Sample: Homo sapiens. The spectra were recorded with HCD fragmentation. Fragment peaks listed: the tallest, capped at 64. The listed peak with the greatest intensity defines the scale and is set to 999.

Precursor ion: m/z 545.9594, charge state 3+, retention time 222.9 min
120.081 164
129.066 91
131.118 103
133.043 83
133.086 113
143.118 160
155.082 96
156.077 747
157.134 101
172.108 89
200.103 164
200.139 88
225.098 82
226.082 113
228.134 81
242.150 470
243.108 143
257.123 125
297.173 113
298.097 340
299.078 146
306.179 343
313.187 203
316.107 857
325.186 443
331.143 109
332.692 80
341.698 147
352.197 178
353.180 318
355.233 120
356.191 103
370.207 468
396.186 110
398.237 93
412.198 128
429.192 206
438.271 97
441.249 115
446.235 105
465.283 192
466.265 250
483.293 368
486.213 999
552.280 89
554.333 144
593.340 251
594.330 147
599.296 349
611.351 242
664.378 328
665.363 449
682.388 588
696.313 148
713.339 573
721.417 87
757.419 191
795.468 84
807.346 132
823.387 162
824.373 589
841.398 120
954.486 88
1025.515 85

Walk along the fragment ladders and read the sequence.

The uncharged mass of the precursor at m/z 545.9594 (3+) is 1634.856 Da.

From a start of water plus a proton (19.018), the y ions read from the C-terminal end:
y1 156.077: +137.059 = H
y2 316.107: +160.030 = C(+57.02)
y3 429.192: +113.085 = L/I
y4 486.213: +57.021 = G
y5 599.296: +113.083 = L/I
y6 713.339: +114.043 = N
y7 841.398: +128.059 = Q
y8 954.486: +113.088 = L/I
y9 1025.515: +71.029 = A
Remainder from the last y ion to MH+: 610.35 = a gap, not read here

b ladder (N-terminus first), start = proton (1.007):
b2 200.103: +199.096 = a gap that may be A + Q (this step gives no order)
b3 257.123: +57.020 = G
b4 370.207: +113.084 = L/I
b5 483.293: +113.086 = L/I
b6 611.351: +128.058 = Q
b7 682.388: +71.037 = A
b8 795.468: +113.080 = L/I

The steps fix [199.096 Da]GLLQALQNLGLC[Carbamidomethyl]H, where a mass stands for residues that they leave open. Each L may be isoleucine.

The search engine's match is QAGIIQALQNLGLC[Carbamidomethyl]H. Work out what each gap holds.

199.096 = QA (calculated 199.096)
Calculated mass 1634.856 Da; observed 1634.856 Da.

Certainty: almost certain
Peak annotations:
129.066 → int. AG
133.043 → imm(C(cam))
156.077 → y1
172.108 → a2
200.103 → b2
200.139 → int. NL-CO
228.134 → int. NL
242.150 → int. IQ
243.108 → int. QN
257.123 → b3
298.097 → y2-H2O
313.187 → int. IQA
316.107 → y2
331.143 → int. GLC[Carbamidomethyl]
352.197 → b4-H2O
353.180 → b4-NH3
355.233 → int. IIQ
356.191 → int. LQN
370.207 → b4
398.237 → int. NLGL
429.192 → y3
465.283 → b5-H2O
466.265 → b5-NH3
483.293 → b5
486.213 → y4
593.340 → b6-H2O
594.330 → b6-NH3
599.296 → y5
611.351 → b6
664.378 → b7-H2O
665.363 → b7-NH3
682.388 → b7
696.313 → y6-NH3
713.339 → y6
795.468 → b8
824.373 → y7-NH3
841.398 → y7
954.486 → y8
1025.515 → y9